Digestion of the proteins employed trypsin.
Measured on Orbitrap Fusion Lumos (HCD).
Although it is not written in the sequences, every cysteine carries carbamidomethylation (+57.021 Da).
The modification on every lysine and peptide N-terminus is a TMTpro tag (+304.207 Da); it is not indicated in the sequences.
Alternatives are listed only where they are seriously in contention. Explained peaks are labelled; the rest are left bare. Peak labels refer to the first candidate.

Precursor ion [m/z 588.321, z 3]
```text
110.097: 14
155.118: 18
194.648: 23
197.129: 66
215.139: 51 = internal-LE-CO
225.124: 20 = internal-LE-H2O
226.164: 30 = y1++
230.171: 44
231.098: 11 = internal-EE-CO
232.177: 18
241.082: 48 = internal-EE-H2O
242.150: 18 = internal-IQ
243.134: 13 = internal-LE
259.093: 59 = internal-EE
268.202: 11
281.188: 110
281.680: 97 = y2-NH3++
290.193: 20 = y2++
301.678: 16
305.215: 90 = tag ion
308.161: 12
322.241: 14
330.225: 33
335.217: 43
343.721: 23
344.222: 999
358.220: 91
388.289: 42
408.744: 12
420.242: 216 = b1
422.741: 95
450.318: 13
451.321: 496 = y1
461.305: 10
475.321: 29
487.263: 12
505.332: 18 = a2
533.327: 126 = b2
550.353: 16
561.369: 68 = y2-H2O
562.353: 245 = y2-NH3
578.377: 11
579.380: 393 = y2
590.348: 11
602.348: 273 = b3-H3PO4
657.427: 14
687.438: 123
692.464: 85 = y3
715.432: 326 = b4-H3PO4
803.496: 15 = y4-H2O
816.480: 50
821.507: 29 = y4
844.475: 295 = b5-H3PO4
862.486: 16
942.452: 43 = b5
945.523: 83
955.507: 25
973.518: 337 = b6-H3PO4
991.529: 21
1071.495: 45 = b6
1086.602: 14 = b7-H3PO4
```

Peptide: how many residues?
Residues: 9.

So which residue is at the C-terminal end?
K = lysine.

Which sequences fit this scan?
DLS[Phospho]LEEIQK
Posterior probability: 0.99

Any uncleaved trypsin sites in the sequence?
Count: 0.

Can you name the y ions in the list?
y1, y2, y3 and y4.